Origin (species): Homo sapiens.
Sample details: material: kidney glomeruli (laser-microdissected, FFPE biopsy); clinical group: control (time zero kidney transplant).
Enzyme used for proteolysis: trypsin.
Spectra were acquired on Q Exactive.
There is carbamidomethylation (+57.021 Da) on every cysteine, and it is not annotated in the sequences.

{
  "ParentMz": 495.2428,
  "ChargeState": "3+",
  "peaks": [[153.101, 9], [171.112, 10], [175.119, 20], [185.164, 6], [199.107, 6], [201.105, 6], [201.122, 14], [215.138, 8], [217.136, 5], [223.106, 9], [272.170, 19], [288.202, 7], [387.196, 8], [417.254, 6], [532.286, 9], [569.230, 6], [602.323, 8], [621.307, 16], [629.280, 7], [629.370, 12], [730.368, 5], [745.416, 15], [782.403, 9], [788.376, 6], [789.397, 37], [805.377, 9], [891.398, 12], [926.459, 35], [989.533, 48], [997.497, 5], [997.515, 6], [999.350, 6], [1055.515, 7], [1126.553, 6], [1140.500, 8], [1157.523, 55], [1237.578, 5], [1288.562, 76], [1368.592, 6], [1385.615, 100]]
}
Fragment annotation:
y1: 175.119
y3: 417.254
y4: 532.286
y7: 805.377
y9: 1055.515
y10: 1126.553
y11-H2O: 1237.578
a2: 201.122
Peptide matches:
  DLEAHIDSAN[Deamidated]KNR, probability 60%
  DLEAHIDSANKN[Deamidated]R, probability 5%
  anything else, probability 35%
Positional isomers that this scan does not fully resolve.
Neutral mass: 1482.707 Da